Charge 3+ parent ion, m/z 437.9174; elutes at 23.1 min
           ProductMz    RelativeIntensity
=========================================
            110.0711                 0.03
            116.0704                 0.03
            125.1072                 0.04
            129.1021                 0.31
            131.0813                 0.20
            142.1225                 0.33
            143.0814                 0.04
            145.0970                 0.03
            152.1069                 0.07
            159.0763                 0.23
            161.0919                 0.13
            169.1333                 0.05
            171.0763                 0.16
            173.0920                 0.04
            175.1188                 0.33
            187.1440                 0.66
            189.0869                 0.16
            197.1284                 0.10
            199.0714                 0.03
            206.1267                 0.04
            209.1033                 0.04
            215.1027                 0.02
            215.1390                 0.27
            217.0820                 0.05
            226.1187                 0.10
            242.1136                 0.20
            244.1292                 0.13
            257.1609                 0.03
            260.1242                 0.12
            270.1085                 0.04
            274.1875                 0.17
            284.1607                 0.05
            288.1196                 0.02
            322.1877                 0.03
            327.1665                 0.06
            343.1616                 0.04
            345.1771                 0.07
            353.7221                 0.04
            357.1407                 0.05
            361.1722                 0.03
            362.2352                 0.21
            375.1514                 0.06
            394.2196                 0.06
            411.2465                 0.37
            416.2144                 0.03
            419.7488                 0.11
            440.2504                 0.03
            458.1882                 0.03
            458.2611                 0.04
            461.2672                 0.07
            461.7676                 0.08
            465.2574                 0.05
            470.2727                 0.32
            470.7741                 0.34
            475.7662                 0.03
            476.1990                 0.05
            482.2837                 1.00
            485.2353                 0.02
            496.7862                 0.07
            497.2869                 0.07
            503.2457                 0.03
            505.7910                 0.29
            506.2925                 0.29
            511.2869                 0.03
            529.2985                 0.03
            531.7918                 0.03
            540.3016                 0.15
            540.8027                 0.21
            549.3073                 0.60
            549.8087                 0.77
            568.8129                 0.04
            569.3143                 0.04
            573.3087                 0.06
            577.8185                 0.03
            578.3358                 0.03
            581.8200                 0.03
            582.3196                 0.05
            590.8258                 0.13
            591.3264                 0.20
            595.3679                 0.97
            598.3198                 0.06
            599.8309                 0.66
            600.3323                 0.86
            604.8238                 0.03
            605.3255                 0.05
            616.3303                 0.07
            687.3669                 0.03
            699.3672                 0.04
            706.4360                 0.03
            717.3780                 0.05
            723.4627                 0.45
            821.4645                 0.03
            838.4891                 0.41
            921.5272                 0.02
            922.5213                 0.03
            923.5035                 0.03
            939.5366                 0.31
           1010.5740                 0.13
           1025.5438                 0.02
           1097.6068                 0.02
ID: ITSATDKLAHVR
Assignment confidence: confident
Other candidates: none found
Modifications: none
Chemical formula: C56H98N18O18
Error: -0.2 ppm
Bond coverage: 11 of 11
Observed mass: 1310.730 Da
Matched peaks: 175.1188 y1 +R, 274.1875 y2 +V, 411.2465 y3 +H, 206.1267 y3^2, 482.2837 y4 +A, 595.3679 y5 +L, 723.4627 y6 +K, 362.2352 y6^2, 838.4891 y7 +D, 419.7488 y7^2, 939.5366 y8 +T, 470.2727 y8^2, 1010.5740 y9 +A, 505.7910 y9^2, 1097.6068 y10 +S, 549.3073 y10^2, 599.8309 y11^2 +T, 215.1390 b2 +IT, 717.3780 b7, 569.3143 b11^2, 257.1609 y2-NH3, 394.2196 y3-NH3, 465.2574 y4-NH3, 578.3358 y5-NH3, 706.4360 y6-NH3, 353.7221 y6-NH3^2, 821.4645 y7-NH3, 921.5272 y8-H2O, 461.2672 y8-H2O^2, 496.7862 y9-H2O^2, 540.3016 y10-H2O^2, 590.8258 y11-H2O^2, 197.1284 b2-H2O, 284.1607 b3-H2O, 699.3672 b7-H2O, 187.1440 a2, 131.0813 int. SA-CO, 145.0970 int. AT-CO, 159.0763 int. SA, 161.0919 int. TS-CO, 171.0763 int. TS-H2O, 173.0920 int. AT, 189.0869 int. TS, 199.0714 int. TD-H2O, 209.1033 int. AH, 217.0820 int. TD, 242.1136 int. TSA-H2O, 244.1292 int. DK, 260.1242 int. TSA, 270.1085 int. ATD-H2O, 288.1196 int. ATD, 322.1877 int. LAH, 327.1665 int. TDK-H2O, 345.1771 int. TDK, 361.1722 int. TSAT, 375.1514 int. SATD, 416.2144 int. ATDK, 458.2611 int. TDKL, 110.0711 immonium H, 461.7676 y8-H2O^2 M+1, 470.7741 y8^2 M+1, 497.2869 y9-H2O^2 M+1, 506.2925 y9^2 M+1, 549.8087 y10^2 M+1, 600.3323 y11^2 M+1

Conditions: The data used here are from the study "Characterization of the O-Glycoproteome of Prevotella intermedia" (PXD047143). Organism of origin: Prevotella intermedia ATCC 25611 = DSM 20706. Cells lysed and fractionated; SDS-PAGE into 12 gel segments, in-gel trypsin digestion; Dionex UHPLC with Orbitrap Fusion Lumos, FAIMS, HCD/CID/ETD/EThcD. Sample details: strain: ATCC 25611. The digesting enzyme was trypsin. For these measurements the instrument was Orbitrap Fusion Lumos.